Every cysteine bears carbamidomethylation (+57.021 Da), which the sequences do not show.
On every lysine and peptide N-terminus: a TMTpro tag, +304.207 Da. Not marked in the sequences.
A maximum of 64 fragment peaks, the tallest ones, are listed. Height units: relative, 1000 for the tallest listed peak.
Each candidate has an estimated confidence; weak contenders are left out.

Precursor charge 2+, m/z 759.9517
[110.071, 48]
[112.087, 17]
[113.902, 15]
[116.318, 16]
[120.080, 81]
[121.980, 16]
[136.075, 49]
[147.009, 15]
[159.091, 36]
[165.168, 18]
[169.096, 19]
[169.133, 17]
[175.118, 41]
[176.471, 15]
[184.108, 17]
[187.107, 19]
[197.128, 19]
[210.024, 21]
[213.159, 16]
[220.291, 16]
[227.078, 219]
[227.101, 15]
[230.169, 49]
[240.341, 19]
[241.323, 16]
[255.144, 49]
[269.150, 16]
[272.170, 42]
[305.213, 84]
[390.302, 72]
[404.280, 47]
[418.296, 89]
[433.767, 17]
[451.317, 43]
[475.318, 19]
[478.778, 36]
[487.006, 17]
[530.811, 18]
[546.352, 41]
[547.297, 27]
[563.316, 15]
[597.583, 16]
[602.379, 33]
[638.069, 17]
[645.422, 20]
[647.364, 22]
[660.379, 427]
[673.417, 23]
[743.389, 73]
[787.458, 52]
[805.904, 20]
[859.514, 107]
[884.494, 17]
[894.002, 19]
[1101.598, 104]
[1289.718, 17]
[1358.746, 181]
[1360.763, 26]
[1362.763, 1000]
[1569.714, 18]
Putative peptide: IGAVVDIQFPR
Conf.: almost certain, 99%
Elemental formula: C64[13C]7H116N16[15N]2O18 | Share of listed intensity explained: 33% | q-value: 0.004 | Specificity: one end was not made by the enzyme | Order taken from the database: V5-D6, Q8-F9
Fragment annotation: 660.38 y5 | 859.51 b6 | 1101.60 y10 | 418.30 b1 | 305.21 tag ion | 120.08 immonium F | 390.30 a1 | 255.14 y2-17 | 272.17 y2 | 175.12 y1 | 546.35 b3 | 547.30 y4 | 645.42 b4 | 475.32 b2 | 112.09 immonium R-17

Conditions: The proteins were cleaved with trypsin. Spectra were acquired on Orbitrap Exploris 480. The software merged each recognised isotope cluster into one peak at charge 1.